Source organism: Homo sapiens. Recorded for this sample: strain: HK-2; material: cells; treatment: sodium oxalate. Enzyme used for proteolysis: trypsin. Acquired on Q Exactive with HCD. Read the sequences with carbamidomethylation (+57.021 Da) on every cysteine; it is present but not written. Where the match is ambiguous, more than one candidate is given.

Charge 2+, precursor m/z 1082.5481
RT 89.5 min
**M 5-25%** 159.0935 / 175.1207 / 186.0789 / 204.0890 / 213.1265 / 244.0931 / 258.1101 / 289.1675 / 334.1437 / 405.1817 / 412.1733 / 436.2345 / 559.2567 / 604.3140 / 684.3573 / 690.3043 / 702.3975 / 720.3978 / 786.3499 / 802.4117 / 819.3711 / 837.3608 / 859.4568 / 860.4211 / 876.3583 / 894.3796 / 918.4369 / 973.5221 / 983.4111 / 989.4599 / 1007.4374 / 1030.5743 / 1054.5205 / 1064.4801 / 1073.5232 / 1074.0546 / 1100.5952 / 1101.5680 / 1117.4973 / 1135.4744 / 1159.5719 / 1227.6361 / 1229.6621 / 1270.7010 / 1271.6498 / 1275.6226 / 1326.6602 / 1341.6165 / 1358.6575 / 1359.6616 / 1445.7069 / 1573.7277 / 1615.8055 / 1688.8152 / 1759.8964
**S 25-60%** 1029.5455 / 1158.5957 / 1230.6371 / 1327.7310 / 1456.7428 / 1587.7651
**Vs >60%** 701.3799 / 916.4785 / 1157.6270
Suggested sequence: FGQ[Deamidated]AATMEGIGAIGGTPPAFNR [good]
Modified residues: deamidation on Q3 | Chemical formula: C95H146N26O30S | Monoisotopic mass: 2163.0419 Da | Precursor mass error: +18.4 ppm | Intensity explained: 63% | Order not fixed by the main ion series: F1-Q3, P18-A19
Peak identities: 175.12 y1+ | 258.11 internal GQ[Deamidated]A | 289.17 y2+ | 334.14 b3+ | 405.18 b4+ | 436.23 y3+ | 559.26 b6-H2O+ | 604.31 y5+ | 684.36 y6-NH3+ | 690.30 b7-H2O+ | 701.38 y6+ | 802.41 y7+ | 837.36 b8+ | 859.46 y8+ | 876.36 b9-H2O+ | 894.38 b9+ | 916.48 y9+ | 989.46 b10-H2O+ | 1007.44 b10+ | 1029.55 y10+ | 1064.48 b11+ | 1073.52 precursor-H2O++ | 1100.60 y11+ | 1117.50 b12-H2O+ | 1157.63 y12+ | 1270.70 y13+ | 1327.73 y14+ | 1445.71 b16-H2O+ | 1456.74 y15+ | 1587.77 y16+ | 1688.82 y17+ | 1759.90 y18+